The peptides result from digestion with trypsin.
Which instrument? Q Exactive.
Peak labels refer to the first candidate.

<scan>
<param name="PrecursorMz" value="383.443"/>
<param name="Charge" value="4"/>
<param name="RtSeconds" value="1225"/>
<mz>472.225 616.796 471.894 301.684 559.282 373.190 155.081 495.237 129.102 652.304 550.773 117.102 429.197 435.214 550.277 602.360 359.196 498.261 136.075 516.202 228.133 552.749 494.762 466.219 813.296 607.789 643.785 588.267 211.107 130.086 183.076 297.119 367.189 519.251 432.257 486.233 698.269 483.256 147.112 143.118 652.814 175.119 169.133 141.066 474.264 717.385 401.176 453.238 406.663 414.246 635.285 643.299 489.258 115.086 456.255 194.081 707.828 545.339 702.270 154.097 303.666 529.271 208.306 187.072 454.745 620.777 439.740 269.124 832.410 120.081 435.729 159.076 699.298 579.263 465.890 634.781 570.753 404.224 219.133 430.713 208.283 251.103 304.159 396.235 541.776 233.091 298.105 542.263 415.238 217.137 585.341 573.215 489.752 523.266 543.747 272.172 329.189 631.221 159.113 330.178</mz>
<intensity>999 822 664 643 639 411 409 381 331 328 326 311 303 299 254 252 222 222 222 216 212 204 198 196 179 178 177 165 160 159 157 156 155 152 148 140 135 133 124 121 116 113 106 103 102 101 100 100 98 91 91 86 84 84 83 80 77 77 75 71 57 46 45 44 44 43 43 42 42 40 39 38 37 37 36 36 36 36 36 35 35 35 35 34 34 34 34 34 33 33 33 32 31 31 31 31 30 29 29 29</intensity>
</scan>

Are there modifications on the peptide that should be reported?
No, none.

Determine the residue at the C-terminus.
Lysine, written K.

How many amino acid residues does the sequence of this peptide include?
13 amino acid residues.

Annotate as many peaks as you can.
y1 +K at 147.112; y3 +RE at 432.257; y4 +L at 545.339; y5 +G at 602.360; y5++ at 301.684; y6 +D at 717.385; y6++ at 359.196; y7 +D at 832.410; y8++ +R at 494.762; y8+++ at 330.178; y9++ +E at 559.282; y9+++ at 373.190; y10++ +D at 616.796; y11+++ +A at 435.214; b2 +VQ at 228.133; y1-H2O at 129.102; y1-NH3 at 130.086; y3-H2O at 414.246; y5-NH3 at 585.341; y9-H2O++ at 550.277; y9-NH3++ at 550.773; y10-H2O++ at 607.789; y12-NH3++ at 707.828; b2-NH3 at 211.107; int AD-CO at 159.076; int AD at 187.072; int DER at 401.176; int GLRE at 456.255; int DERD at 516.202

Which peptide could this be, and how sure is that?
- VQADERDDGLREK (99%)

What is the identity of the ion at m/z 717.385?
The ion y6 gives the peak at m/z 717.385; it corresponds to the last 6 residues (DGLREK), charge 1+.

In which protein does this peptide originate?
Small ribosomal subunit protein uS5 (rpsE, A0A095H349, Burkholderia cepacia), residues 8 to 20 (shared; other genes: 1).

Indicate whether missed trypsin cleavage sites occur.
Count: 2. Location: after R6 and R11.